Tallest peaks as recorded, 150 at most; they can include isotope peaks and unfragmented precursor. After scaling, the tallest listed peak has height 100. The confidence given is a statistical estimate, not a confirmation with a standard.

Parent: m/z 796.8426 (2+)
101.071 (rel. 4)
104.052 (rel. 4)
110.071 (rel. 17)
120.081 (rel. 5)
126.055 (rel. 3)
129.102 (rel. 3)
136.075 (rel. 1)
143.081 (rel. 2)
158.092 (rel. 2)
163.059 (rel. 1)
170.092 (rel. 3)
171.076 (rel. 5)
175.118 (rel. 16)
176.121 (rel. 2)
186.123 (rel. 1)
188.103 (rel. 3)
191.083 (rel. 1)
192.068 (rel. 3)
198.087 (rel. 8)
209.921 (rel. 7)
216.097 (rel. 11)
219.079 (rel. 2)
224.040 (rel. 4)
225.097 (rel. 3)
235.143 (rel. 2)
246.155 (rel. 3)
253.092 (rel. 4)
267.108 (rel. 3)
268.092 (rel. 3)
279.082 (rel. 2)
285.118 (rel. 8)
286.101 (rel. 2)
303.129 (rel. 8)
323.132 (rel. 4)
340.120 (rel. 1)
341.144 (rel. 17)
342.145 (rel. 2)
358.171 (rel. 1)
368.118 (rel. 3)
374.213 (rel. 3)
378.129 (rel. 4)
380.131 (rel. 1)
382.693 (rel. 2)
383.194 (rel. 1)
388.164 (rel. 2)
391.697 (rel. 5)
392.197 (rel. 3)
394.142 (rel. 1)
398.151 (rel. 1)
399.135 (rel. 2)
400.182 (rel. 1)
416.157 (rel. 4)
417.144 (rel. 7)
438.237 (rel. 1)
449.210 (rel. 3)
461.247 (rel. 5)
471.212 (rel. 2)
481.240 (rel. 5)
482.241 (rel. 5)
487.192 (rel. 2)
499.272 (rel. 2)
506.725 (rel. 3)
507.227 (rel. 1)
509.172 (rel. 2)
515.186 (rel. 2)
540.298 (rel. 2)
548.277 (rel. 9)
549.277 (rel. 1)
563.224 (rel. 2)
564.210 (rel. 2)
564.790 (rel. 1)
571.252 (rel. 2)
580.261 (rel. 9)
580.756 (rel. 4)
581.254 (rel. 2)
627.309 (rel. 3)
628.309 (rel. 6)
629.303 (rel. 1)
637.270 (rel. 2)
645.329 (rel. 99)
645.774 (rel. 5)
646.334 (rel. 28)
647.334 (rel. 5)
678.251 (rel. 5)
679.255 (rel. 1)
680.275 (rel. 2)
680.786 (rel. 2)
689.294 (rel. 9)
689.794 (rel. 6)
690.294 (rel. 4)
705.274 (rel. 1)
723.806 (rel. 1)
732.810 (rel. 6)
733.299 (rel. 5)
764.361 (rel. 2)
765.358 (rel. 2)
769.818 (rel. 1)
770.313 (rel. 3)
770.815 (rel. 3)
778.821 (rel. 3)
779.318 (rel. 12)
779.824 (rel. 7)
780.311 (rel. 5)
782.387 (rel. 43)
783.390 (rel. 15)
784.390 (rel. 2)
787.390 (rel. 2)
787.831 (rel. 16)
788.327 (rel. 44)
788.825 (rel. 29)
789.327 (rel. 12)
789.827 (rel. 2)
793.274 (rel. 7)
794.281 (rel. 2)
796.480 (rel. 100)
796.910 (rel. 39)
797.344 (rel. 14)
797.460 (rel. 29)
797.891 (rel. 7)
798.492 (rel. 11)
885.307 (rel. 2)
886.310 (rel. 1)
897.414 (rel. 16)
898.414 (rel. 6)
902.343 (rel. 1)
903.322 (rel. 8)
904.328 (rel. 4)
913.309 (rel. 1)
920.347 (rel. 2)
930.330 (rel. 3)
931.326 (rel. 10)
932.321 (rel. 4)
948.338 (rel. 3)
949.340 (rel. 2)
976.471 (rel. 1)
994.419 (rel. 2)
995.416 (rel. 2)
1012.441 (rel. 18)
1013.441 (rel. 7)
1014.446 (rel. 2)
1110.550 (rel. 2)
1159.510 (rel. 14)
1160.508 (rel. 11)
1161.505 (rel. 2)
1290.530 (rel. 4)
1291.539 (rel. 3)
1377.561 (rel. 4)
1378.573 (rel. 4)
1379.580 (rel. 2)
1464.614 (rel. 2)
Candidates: {"QSSMFDDHPSSQAR": "almost certain, 99%"}
Modified residues: none
Elemental formula: C64H97N21O25S
Precursor mass error: +1.3 ppm
Bonds covered: 13 of 13
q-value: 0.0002
Residues the ladder does not order: none
Fragment assignments: 645.33: y6, 788.33: p-NH3 2+, 782.39: y7, 788.83: p-NH3 2+ 13C, 646.33: y6 13C, 1012.44: y9, 110.07: imm H, 787.83: p-H2O 2+, 175.12: y1, 897.41: y8, 783.39: y7 13C, 1159.51: y10, 789.33: p-NH3 2+ 13C2, 1160.51: y10 13C, 216.10: b2, 931.33: b8-NH3, 689.29: y12 2+, 548.28: y5, 580.26: y10 2+, 303.13: b3, 285.12: b3-H2O, 198.09: b2-H2O, 417.14: b4-NH3, 1013.44: y9 13C, 793.27: b7-H2O, 732.81: y13 2+, 898.41: y8 13C, 689.79: y12 2+ 13C, 628.31: y6-NH3, 120.08: imm F, 461.25: y4, 645.77: y11 2+, 647.33: y6 13C2, 391.70: y7 2+, 678.25: b6-H2O, 416.16: b4-H2O, 690.29: y12 2+ 13C2, 253.09: DH internal, 104.05: imm M, 378.13: FDD internal, 101.07: a1, 506.73: y9 2+, 246.16: y2, 188.10: a2, 930.33: b8-H2O, 225.10: DH-CO internal, 449.21: y8 2+, 392.20: y7 2+ 13C, 374.21: y3, 368.12: DDH internal, 219.08: SM internal, 794.28: b7-H2O 13C, 784.39: y7 13C2, 1014.45: y9 13C2, 1161.51: y10 13C2, 382.69: y7-H2O 2+, 563.22: b5-H2O, 789.83: p-NH3 2+ 13C3, 564.21: b5-NH3, 286.10: b3-NH3, 571.25: y10-H2O 2+, 680.79: y12-NH3 2+, 158.09: y1-NH3, 515.19: FDDH internal, 995.42: y9-NH3, 637.27: y11-NH3 2+, 176.12: y1 13C, 509.17: MFDD internal, 1464.61: y13, 394.14: MFD internal, 549.28: y5 13C, 723.81: y13-H2O 2+, 400.18: PSSQ internal, 383.19: y7-H2O 2+ 13C, 679.26: b6-H2O 13C, 507.23: y9 2+ 13C, 191.08: SM-CO internal

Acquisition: Digestion: trypsin. These spectra were measured on Q Exactive HF.